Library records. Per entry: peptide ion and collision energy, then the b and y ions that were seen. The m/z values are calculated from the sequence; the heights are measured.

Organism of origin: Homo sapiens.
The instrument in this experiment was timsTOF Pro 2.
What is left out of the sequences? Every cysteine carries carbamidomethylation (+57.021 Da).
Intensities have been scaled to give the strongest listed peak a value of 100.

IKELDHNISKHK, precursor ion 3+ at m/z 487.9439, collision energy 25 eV
363.716(88%) [y6^2]
371.229(60%) [b3]
425.725(79%) [b7^2]
432.246(100%) [y7^2]
482.267(98%) [b8^2]
489.759(75%) [y8^2]
499.299(47%) [y4]
546.301(93%) [y9^2]
599.340(50%) [b5]
610.823(80%) [y10^2]
612.383(64%) [y5]
674.870(87%) [y11^2]
726.426(80%) [y6]
978.512(48%) [y8]
1050.558(48%) [b9]
1220.638(35%) [y10]

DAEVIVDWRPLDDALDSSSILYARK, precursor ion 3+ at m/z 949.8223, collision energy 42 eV
303.214(47%) [y2]
316.114(32%) [b3]
374.251(41%) [y3]
415.182(100%) [b4]
512.793(68%) [y9^2]
528.266(23%) [b5]
537.314(39%) [y4]
570.306(49%) [y10^2]
627.335(84%) [b6]
650.398(59%) [y5]
662.367(51%) [y12^2]
705.357(13%) [b12^2]
719.880(51%) [y13^2]
742.362(41%) [b7]
777.394(54%) [y14^2]
850.515(33%) [y7]
937.547(34%) [y8]
1053.553(37%) [y18^2]
1084.542(18%) [b9]
1111.066(44%) [y19^2]
1139.605(32%) [y10]
1160.600(42%) [y20^2]
1217.142(60%) [y21^2]
1266.677(28%) [y22^2]
1294.679(23%) [b11]

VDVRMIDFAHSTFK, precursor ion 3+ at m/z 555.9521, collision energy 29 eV
294.181(75%) [y2]
310.164(88%) [y5^2]
345.682(100%) [y6^2]
395.229(63%) [y3]
482.261(45%) [y4]
592.798(61%) [b10^2]
601.313(53%) [b5]
619.320(68%) [y5]
636.314(79%) [b11^2]
690.357(40%) [y6]
714.397(67%) [b6]
726.377(87%) [y12^2]
783.890(81%) [y13^2]
829.424(58%) [b7]
837.425(29%) [y7]
952.452(24%) [y8]
1047.529(29%) [b9]
1065.536(7%) [y9]

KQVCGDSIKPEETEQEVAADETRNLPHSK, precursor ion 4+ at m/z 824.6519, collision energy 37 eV
468.257(33%) [y4]
476.770(57%) [y8^2]
688.308(39%) [b6]
719.376(50%) [y13^2]
865.407(45%) [b15^2]
888.424(24%) [b8]
1014.981(100%) [b18^2]
1016.519(46%) [b9]
1113.572(51%) [b10]
1140.541(83%) [y20^2]
1196.602(55%) [y10]